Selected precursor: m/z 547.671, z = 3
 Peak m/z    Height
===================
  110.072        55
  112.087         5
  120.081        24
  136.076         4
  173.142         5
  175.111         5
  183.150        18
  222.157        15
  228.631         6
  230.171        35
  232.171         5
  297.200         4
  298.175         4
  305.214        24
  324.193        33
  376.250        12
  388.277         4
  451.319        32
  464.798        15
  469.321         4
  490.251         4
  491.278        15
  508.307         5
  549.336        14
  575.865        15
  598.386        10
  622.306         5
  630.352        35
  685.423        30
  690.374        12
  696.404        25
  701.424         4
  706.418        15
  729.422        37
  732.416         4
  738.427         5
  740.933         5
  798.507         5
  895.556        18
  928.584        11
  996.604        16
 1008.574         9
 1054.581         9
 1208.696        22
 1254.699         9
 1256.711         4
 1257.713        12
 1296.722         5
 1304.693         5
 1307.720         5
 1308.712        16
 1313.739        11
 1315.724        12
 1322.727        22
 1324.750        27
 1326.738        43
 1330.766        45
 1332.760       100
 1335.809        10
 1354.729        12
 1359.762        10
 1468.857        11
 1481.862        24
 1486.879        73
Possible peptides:
  (+304.21)-ADRVPISFK(+304.21) [99%]
Explained intensity: 27%
Bonds covered: 8 of 8
Source protein: Trafficking protein particle complex subunit 11 (TRAPPC11, Q7Z392)
Position in protein: 46-54
Taxon: Homo sapiens
Measured neutral mass: 1639.991 Da
Explained peaks: 729.422 (b4-NH3), 630.352 (b3-NH3), 324.193 (b3^2), 451.319 (y1), 685.423 (y3), 305.214 (intact tag), 120.081 (immonium F), 895.556 (y5), 575.865 (y7^2), 491.278 (b2), 376.250 (b1), 598.386 (y2), 112.087 (immonium R-NH3), 798.507 (y4), 298.175 (int(PIS))

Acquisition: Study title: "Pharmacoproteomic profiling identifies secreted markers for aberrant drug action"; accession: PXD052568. Sample from Homo sapiens. Conditions of this sample: strain: HepaRG. Digestion enzyme: trypsin.